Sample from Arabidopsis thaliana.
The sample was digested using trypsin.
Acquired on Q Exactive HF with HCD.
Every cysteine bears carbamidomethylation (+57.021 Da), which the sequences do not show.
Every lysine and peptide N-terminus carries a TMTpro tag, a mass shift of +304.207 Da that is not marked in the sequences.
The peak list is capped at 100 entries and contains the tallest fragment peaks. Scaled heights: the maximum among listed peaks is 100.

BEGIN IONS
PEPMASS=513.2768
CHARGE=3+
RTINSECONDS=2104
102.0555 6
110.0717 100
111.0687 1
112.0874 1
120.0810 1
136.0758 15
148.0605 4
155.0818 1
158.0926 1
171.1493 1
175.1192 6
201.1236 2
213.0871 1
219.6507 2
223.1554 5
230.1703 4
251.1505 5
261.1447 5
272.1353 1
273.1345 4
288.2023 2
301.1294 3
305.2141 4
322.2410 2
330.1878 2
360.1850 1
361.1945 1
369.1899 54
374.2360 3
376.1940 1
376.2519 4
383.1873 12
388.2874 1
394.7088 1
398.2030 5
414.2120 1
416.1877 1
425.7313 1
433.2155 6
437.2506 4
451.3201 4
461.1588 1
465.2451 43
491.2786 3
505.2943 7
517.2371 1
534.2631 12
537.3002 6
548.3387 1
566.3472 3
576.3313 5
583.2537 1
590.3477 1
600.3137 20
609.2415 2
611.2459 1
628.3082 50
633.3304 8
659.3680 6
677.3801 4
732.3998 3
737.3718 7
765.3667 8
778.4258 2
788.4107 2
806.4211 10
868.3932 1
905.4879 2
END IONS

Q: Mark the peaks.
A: 534.2631 is y5, 806.4211 is b5, 633.3304 is y6, 505.2943 is b2, 433.2155 is y4, 102.0555 is imm(E), 175.1192 is y1, 659.3680 is b4-H2O, 576.3313 is b3, 376.2519 is b1, 305.2141 is whole tag, 677.3801 is b4, 732.3998 is y7, 788.4107 is b5-H2O, 905.4879 is b6, 778.4258 is a5, 158.0926 is y1-NH3, 112.0874 is imm(R-NH3), 272.1353 is y2-NH3, 416.1877 is y4-NH3, 517.2371 is y5-NH3, 376.1940 is y3, 548.3387 is a3

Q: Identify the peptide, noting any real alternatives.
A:
* AEATEVVTGSNR | 0.99